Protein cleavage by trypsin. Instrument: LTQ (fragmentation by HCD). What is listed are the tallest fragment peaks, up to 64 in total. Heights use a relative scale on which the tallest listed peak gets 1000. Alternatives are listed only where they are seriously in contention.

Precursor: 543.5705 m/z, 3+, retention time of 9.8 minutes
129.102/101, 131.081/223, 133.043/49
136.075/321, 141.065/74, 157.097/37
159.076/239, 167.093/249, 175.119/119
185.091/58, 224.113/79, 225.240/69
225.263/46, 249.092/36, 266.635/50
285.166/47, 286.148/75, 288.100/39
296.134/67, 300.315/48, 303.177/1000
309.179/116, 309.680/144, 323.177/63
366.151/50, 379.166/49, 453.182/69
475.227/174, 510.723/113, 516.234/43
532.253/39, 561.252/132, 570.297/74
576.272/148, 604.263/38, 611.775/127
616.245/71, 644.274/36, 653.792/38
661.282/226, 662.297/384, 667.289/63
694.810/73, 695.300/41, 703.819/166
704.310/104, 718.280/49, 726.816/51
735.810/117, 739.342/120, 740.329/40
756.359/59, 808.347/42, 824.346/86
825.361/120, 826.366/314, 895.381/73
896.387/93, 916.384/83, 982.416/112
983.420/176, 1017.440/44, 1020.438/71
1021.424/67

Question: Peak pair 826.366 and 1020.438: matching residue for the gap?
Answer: The spacing of 194.072 matches histidine (H) with carbamidomethylation, whose residue mass is 194.080.

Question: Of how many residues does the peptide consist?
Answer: Peptide length = 14 residues.

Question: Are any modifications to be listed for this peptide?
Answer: Yes. What should be reported: oxidation on M3 and carbamidomethylation on H7.

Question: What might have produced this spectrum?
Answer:
#1 GTM(ox)TTTH(cam)SYTGDQR (strong)

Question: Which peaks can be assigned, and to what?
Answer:
- 131.081: a2
- 136.075: immonium Y
- 141.065: b2-18
- 159.076: b2
- 175.119: y1
- 249.092: internal TM(ox)
- 285.166: y2-18
- 286.148: y2-17
- 288.100: b3-18
- 296.134: internal TH(cam)
- 303.177: y2
- 475.227: y4
- 510.723: y8^2
- 561.252: y9^2
- 576.272: y5
- 611.775: y10^2
- 653.792: y11-17^2
- 662.297: y11^2
- 703.819: y12-64^2
- 726.816: y12-18^2
- 735.810: y12^2
- 739.342: y6
- 808.347: y7-18
- 826.366: y7
- 1020.438: y8